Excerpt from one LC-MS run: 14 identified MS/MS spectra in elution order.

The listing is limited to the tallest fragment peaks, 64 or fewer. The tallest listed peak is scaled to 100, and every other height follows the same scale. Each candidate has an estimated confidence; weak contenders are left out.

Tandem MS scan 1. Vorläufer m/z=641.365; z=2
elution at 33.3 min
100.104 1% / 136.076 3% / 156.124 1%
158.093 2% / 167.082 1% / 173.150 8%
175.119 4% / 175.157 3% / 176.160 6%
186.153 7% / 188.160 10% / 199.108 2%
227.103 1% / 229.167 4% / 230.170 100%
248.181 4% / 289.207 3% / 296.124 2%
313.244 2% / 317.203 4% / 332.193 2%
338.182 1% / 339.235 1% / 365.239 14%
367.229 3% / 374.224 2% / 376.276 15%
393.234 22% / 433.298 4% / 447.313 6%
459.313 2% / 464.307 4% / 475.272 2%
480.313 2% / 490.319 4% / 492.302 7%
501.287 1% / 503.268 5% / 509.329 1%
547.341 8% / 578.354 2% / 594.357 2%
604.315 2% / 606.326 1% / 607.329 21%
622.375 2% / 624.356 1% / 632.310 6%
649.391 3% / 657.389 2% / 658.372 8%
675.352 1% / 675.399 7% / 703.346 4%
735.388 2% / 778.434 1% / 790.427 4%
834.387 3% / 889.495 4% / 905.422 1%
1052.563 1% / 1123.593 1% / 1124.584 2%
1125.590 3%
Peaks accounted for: tag ion (230.170), b(1) (393.234), b(3) (607.329), y(1) (376.276), a(1) (365.239), y(5)-NH3 (658.372), y(4) (547.341), y(5) (675.399), b(2) (492.302), a(2) (464.307), y(3) (490.319), y(6) (790.427), y(7) (889.495), y(2) (433.298), immonium Y (136.076), b(4) (735.388)
Possible peptides:
#1 [+229.1629]-YVDQGGGK[+229.1629] (99%)
Share of listed intensity explained: 63%
Likely interfering peptide: [+229.1629]-SGEEAMAK[+229.1629] [z=2] - b(2) (374.224), y(2) (447.313), b(3) (503.268), y(3) (578.354), b(4) (632.310), y(4) (649.391), b(5) (703.346), y(5) (778.434), b(6) (834.387), b(7) (905.422)

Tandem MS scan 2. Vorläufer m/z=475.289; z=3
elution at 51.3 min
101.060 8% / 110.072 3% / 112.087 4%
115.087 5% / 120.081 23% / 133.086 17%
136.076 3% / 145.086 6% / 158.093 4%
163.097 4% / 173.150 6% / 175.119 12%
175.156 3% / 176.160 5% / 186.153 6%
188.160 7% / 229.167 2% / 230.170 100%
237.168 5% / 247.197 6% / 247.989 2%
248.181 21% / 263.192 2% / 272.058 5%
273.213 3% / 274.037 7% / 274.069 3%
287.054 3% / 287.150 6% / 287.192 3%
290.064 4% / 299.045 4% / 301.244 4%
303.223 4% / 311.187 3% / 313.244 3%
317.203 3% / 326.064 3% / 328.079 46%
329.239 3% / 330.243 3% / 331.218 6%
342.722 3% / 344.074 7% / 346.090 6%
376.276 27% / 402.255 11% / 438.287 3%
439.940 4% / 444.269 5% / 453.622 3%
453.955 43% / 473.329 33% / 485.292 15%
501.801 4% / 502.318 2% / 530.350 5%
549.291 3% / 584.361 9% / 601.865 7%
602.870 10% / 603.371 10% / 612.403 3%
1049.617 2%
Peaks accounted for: tag ion (230.170), precursor-CH4SO^3 (453.955), y(2) (473.329), y(1) (376.276), immonium F (120.081), b(3)-CH4SO (485.292), b(2) (402.255), b(4)-CH4SO (584.361), b(1) (331.218), y(2)^2 (237.168), immonium R-NH3 (112.087), a(1) (303.223), y(3)-NH3 (612.403), b(3) (549.291), y(5)^2 (438.287)
Possible peptides:
#1 [+229.1629]-TAM[+15.9949]VFRPK[+229.1629] (98%)
Share of listed intensity explained: 50%

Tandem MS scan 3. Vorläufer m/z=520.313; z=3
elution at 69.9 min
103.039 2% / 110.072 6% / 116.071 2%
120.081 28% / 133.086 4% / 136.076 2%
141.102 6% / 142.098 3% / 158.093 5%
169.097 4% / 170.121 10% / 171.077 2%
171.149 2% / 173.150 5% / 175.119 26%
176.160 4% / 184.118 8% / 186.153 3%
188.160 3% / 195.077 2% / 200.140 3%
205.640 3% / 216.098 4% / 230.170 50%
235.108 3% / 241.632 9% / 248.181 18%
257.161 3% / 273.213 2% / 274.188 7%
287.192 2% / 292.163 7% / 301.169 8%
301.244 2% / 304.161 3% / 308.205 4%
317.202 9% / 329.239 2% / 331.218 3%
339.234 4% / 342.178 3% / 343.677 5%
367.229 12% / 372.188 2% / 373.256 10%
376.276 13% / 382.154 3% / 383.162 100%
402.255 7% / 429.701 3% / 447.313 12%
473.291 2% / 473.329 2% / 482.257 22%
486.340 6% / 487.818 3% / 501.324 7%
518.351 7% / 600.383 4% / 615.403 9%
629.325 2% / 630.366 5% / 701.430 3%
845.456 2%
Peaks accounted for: tag ion (230.170), y(1) (376.276), y(2) (447.313), y(4) (615.403), b(2) (402.255), y(3) (518.351), b(3) (501.324), b(4) (630.366), y(4)^2 (308.205), b(1) (331.218), b(6) (845.456), a(3) (473.329)
Possible peptides:
#1 [+229.1629]-TAVETNVPAAK[+229.1629] (90%)
Share of listed intensity explained: 24%

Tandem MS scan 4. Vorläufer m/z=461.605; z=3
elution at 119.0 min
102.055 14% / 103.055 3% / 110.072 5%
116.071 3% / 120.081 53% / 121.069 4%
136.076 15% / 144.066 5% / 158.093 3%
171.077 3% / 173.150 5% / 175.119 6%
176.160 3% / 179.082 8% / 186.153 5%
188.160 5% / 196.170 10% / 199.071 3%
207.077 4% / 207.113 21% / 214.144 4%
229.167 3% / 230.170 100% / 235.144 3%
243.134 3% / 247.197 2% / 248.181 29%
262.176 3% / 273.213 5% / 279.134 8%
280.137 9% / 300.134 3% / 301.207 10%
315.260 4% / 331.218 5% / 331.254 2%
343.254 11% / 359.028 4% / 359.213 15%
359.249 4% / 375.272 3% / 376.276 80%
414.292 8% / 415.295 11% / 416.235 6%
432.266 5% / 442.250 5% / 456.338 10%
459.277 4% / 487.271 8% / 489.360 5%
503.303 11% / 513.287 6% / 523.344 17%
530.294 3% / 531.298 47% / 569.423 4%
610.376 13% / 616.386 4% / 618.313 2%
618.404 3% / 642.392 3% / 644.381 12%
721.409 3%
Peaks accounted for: tag ion (230.170), y(1) (376.276), immonium F (120.081), b(3) (531.298), y(2) (523.344), b(1) (359.213), immonium E (102.055), y(3) (610.376), b(4) (644.381), a(3) (503.303), b(3)-H2O (513.287), b(2)-H2O (442.250), a(2) (432.266), a(1) (331.218), a(4) (616.386), y(1)-NH3 (359.249), y(2)^2 (262.176), y(4)-H2O (721.409), LE internal (243.134)
Possible peptides:
#1 [+229.1629]-ETALESFK[+229.1629] (98%)
Share of listed intensity explained: 59%

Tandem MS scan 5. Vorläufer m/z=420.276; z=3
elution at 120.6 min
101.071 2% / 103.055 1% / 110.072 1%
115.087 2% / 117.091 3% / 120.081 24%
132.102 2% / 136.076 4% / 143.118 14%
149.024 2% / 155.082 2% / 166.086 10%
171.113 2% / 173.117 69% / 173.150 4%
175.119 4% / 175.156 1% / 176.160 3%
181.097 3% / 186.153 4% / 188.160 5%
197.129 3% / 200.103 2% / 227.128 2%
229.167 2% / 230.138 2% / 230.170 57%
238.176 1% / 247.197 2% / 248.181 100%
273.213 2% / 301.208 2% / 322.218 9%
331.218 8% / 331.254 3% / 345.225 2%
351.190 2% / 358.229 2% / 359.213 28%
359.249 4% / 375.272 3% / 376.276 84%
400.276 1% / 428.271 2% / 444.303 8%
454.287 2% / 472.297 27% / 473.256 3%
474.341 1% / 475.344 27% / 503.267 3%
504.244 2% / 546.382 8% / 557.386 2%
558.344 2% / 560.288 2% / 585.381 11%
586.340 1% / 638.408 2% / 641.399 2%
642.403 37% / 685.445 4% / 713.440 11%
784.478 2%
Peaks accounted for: y(1) (376.276), tag ion (230.170), b(4) (642.403), b(1) (359.213), y(2) (475.344), b(2) (472.297), LG-CO internal (143.118), b(3) (585.381), b(5) (713.440), y(3) (546.382), a(1) (331.218), a(2) (444.303), a(5) (685.445), y(1)-NH3 (359.249), LG internal (171.113), b(6) (784.478), a(3) (557.386), GAA internal (200.103), b(2)-H2O (454.287), y(2)^2 (238.176)
Possible peptides:
#1 [+229.1629]-ELLGAAVK[+229.1629] (99%)
Share of listed intensity explained: 53%

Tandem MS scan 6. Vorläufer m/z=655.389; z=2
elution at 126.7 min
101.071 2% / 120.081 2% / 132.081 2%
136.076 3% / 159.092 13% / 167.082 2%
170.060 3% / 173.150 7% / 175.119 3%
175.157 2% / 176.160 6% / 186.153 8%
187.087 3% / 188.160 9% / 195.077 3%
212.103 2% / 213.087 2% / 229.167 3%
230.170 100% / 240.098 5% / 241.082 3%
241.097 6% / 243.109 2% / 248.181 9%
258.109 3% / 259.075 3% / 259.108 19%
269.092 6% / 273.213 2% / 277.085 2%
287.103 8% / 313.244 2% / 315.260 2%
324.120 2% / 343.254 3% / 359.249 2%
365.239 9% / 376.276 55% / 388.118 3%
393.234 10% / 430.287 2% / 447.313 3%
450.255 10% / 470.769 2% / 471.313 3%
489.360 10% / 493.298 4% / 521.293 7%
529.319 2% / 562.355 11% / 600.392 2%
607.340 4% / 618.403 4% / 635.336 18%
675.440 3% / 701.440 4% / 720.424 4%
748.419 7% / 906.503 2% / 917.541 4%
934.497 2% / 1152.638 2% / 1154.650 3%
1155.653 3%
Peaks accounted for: tag ion (230.170), y(1) (376.276), b(4) (635.336), immonium W (159.092), y(2) (562.355), b(2) (450.255), b(1) (393.234), a(1) (365.239), b(5) (748.419), b(3) (521.293), a(5) (720.424), y(6) (917.541), a(3) (493.298), a(4) (607.340), immonium Y (136.076), y(3) (675.440), y(1)-NH3 (359.249), b(6) (934.497), a(6) (906.503), GAN internal (243.109)
Possible peptides:
#1 [+229.1629]-YGANLWK[+229.1629] (99%)
Share of listed intensity explained: 60%

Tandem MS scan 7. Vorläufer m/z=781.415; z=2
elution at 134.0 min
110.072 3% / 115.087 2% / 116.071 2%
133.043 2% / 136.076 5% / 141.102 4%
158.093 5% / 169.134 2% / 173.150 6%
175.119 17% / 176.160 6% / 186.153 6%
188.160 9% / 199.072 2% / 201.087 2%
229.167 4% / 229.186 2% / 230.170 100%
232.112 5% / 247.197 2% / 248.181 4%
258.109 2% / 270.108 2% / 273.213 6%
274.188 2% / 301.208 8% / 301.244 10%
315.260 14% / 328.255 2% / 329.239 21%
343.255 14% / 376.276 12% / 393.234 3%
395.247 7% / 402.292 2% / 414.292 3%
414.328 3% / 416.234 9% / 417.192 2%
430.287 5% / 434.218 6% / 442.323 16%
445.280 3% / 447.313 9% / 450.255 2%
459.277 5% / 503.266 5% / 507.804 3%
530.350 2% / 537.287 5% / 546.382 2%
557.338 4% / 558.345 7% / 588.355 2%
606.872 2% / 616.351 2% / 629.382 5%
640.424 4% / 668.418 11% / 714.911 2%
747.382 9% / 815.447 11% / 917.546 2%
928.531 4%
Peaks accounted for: tag ion (230.170), y(1) (175.119), b(1) (343.255), a(1) (315.260), b(6) (815.447), y(6) (747.382), b(3) (558.345), y(3) (434.218), b(2) (430.287), b(4) (629.382), y(1)-NH3 (158.093), b(7) (928.531), y(2) (274.188), y(3)-NH3 (417.192), a(3) (530.350), immonium C(cam) (133.043), a(2) (402.292), AAD internal (258.109)
Possible peptides:
#1 [+229.1629]-LSQAADLAEC[+57.0215]VR (99%)
Share of listed intensity explained: 48%

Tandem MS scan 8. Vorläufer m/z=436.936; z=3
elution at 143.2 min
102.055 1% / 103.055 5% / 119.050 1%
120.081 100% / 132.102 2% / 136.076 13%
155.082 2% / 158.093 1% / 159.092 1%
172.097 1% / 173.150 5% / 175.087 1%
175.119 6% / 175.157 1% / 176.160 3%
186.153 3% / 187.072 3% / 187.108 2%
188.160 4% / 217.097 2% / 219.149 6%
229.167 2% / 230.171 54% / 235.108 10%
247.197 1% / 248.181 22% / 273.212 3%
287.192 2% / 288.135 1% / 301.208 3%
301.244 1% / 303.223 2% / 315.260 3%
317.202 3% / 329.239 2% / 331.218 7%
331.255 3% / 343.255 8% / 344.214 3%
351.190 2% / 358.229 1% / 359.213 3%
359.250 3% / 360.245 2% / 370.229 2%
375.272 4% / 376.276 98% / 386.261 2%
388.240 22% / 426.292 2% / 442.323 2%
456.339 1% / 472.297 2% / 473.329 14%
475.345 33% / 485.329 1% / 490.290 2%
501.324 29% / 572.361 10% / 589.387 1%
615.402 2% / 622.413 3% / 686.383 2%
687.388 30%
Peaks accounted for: immonium F (120.081), y(1) (376.276), tag ion (230.171), y(2) (475.345), b(5) (687.388), b(3) (501.324), b(2) (388.240), a(3) (473.329), b(4) (572.361), b(1) (331.218), AD internal (187.072), y(3) (622.413), y(1)-NH3 (359.250), a(1) (303.223), b(2)-H2O (370.229), a(2) (360.245)
Possible peptides:
#1 [+229.1629]-TGLADFVK[+229.1629] (99%)
Share of listed intensity explained: 72%

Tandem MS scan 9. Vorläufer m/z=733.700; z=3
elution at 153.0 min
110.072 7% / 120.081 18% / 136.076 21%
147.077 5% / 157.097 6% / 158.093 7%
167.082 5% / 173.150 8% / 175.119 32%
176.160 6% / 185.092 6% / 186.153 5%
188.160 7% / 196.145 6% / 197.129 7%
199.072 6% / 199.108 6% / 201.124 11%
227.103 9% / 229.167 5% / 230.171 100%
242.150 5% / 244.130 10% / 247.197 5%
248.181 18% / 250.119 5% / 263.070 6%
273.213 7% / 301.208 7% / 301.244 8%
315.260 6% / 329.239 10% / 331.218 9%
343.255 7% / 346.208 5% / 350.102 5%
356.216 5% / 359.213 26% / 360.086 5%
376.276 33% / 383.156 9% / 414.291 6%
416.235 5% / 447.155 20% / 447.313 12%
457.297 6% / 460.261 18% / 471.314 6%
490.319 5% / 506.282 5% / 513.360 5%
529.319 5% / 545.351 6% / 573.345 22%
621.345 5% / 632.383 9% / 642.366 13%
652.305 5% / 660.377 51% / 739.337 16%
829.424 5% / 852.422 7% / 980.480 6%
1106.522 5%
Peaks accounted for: tag ion (230.171), b(4) (660.377), y(1) (175.119), b(1) (359.213), b(3) (573.345), PSM[+15.9949]D internal (447.155), b(2) (460.261), immonium F (120.081), y(6) (739.337), b(4)-H2O (642.366), a(4) (632.383), a(1) (331.218), y(7) (852.422), y(1)-NH3 (158.093), y(8) (980.480), a(3) (545.351), SM[+15.9949]D internal (350.102), y(5) (652.305), b(8) (1106.522)
Possible peptides:
#1 [+229.1629]-ETLSPSM[+15.9949]DIQISSNFER (99%)
Share of listed intensity explained: 52%

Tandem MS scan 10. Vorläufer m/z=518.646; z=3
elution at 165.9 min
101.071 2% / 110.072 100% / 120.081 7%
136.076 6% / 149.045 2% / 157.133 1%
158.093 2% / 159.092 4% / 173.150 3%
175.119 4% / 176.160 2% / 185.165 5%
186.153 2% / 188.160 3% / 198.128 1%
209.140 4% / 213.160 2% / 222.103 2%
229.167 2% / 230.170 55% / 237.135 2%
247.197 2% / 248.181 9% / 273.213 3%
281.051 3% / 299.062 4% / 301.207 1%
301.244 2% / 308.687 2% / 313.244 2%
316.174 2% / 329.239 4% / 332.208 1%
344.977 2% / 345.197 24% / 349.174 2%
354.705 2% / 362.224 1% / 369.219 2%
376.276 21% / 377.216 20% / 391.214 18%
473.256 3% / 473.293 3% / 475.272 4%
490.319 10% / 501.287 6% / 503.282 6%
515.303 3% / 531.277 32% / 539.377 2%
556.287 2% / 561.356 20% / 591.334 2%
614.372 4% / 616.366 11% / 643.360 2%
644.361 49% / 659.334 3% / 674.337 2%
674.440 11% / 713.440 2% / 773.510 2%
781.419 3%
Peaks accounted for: immonium H (110.072), tag ion (230.170), b(3) (644.361), b(2) (531.277), b(1) (345.197), y(1) (376.276), y(3) (561.356), b(4)^2 (391.214), y(4) (674.440), a(3) (616.366), y(2) (490.319), a(2) (503.282), VI-CO internal (185.165), HV-CO internal (209.140), immonium W (159.092), y(2)-NH3 (473.293), b(4) (781.419), HV internal (237.135), y(5) (773.510), VI internal (213.160)
Possible peptides:
#1 [+229.1629]-DWLHVIANK[+229.1629] (99%)
Share of listed intensity explained: 74%
Likely interfering peptide: [+229.1629]-VGDIVVAGAQWGR [z=3] - y(1) (175.119), b(3) (501.287), b(4) (614.372), y(6) (674.337), b(5) (713.440)

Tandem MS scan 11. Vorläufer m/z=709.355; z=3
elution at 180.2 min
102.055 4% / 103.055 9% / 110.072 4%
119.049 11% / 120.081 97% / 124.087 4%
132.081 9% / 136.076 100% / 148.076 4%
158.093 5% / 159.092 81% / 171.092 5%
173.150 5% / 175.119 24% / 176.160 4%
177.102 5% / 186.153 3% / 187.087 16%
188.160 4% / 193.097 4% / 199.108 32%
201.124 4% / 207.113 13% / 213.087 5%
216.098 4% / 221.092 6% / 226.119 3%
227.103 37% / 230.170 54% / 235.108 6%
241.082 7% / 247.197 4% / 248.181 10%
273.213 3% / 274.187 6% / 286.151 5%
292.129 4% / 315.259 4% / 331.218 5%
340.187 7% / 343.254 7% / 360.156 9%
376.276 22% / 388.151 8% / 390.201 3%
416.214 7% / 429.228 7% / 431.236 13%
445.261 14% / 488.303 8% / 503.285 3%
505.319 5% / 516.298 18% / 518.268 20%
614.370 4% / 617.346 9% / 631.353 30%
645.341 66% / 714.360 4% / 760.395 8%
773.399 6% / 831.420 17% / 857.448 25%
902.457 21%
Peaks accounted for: immonium Y (136.076), immonium F (120.081), immonium W (159.092), b(4) (645.341), tag ion (230.170), PE internal (227.103), PE-CO internal (199.108), y(6) (631.353), y(8) (857.448), y(1) (175.119), b(6) (902.457), y(5) (518.268), b(3) (516.298), b(5) (831.420), b(2) (445.261), AY-CO internal (207.113), y(4) (431.236), a(4) (617.346), a(3) (488.303), y(7) (760.395), y(8)^2 (429.228), PEL internal (340.187), AY internal (235.108), YG internal (221.092), y(1)-NH3 (158.093), y(2)-NH3 (286.151), b(1) (331.218), LS internal (201.124), SGA internal (216.098), immonium E (102.055), AYG internal (292.129), YG-CO internal (193.097)
Possible peptides:
#1 [+229.1629]-TNAEWAYGFPELSGAQR (99%)
Share of listed intensity explained: 79%

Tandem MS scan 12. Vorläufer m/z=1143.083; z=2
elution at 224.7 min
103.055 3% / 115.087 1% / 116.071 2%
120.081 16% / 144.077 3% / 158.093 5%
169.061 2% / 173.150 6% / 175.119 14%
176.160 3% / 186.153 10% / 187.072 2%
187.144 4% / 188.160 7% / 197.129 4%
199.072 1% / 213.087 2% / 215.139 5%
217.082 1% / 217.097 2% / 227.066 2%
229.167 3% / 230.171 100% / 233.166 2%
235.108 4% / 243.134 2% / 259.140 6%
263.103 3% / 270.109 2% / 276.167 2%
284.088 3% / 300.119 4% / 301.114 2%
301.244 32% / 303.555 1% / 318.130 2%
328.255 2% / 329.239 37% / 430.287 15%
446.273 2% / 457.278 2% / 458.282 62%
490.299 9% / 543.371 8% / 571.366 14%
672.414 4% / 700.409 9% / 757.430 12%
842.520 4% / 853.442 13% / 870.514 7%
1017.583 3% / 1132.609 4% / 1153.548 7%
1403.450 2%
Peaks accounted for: tag ion (230.171), b(2) (458.282), b(1) (329.239), a(1) (301.244), immonium F (120.081), a(2) (430.287), b(3) (571.366), y(1) (175.119), y(7) (853.442), b(5) (757.430), b(4) (700.409), y(4) (490.299), a(3) (543.371), b(6) (870.514), y(10) (1153.548), y(2)-NH3 (259.140), TL internal (215.139), y(1)-NH3 (158.093), FS internal (235.108), TL-H2O internal (197.129), SET-H2O internal (300.119), a(4) (672.414), b(8) (1132.609), TL-CO internal (187.144), a(6) (842.520), b(7) (1017.583), FD internal (263.103), y(2) (276.167), DGQ internal (301.114), FS-H2O internal (217.097), EG-H2O internal (169.061), EG internal (187.072), EI internal (243.134), SET internal (318.130), SE-H2O internal (199.072), SE internal (217.082)
Possible peptides:
#1 [+229.1629]-VEIEGLFDGQDFSETLTR (99%)
Share of listed intensity explained: 88%

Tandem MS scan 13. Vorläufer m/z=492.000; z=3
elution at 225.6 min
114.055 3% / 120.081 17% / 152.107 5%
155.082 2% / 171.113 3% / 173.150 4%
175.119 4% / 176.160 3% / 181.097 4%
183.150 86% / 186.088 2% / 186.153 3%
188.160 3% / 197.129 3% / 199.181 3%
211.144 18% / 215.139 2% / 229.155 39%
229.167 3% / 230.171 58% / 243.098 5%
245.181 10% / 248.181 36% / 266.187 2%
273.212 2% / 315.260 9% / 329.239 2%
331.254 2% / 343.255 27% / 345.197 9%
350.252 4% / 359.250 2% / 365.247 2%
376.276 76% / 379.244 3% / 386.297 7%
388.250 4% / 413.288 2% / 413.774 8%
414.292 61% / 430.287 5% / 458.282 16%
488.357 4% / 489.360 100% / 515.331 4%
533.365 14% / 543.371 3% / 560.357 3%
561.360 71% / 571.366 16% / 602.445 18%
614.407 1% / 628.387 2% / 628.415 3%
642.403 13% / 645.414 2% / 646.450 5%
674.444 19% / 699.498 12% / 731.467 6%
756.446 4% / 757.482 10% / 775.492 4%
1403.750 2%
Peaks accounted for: y(2) (489.360), PI-CO internal (183.150), y(1) (376.276), b(3) (561.360), b(2) (414.292), tag ion (230.171), b(1) (343.255), b(4) (674.444), PI internal (211.144), y(3) (602.445), immonium F (120.081), a(3) (533.365), y(4) (699.498), b(5)-H2O (757.482), y(2)^2 (245.181), a(1) (315.260), a(2) (386.297), a(4) (646.450), y(4)^2 (350.252), b(5) (775.492), LT-H2O internal (197.129), y(1)-NH3 (359.250), LT internal (215.139)
Possible peptides:
#1 [+229.1629]-LAFLTPILK[+229.1629] (99%)
Share of listed intensity explained: 72%

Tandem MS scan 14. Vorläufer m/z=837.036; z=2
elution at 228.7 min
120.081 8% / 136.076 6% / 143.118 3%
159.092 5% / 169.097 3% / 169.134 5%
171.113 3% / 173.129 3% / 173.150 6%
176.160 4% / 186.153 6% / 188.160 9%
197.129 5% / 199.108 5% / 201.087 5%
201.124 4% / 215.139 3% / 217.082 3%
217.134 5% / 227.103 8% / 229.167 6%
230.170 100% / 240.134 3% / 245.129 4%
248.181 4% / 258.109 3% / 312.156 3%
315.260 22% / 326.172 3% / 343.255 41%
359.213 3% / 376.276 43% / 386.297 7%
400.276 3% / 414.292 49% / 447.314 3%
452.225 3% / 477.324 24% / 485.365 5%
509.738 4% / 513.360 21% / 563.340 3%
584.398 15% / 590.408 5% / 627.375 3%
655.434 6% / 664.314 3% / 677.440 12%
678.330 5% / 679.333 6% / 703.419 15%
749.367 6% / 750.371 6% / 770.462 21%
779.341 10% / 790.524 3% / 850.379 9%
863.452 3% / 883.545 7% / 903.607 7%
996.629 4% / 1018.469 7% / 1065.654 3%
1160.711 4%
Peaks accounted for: tag ion (230.170), b(2) (414.292), y(1) (376.276), b(1) (343.255), y(2) (477.324), a(1) (315.260), b(6) (770.462), b(3) (513.360), b(4) (584.398), y(4) (677.440), b(7) (883.545), a(2) (386.297), y(6) (903.607), b(5) (655.434), y(3) (590.408), a(3) (485.365), LT-H2O internal (197.129), b(8) (996.629), LS internal (201.124), y(9) (1160.711), y(5) (790.524), LS-CO internal (173.129), AAD internal (258.109), AV-CO internal (143.118), b(9)-H2O (1065.654), AV internal (171.113), LT internal (215.139)
Possible peptides:
#1 [+229.1629]-LAVAADLLSLTK[+229.1629] (99%)
Share of listed intensity explained: 68%

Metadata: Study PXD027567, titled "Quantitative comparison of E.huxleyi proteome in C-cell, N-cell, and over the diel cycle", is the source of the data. Sample from Emiliania huxleyi. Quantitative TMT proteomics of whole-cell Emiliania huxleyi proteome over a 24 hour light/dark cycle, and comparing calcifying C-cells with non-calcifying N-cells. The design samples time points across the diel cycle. The digesting enzyme was trypsin. Acquisition: HCD on Q Exactive HF.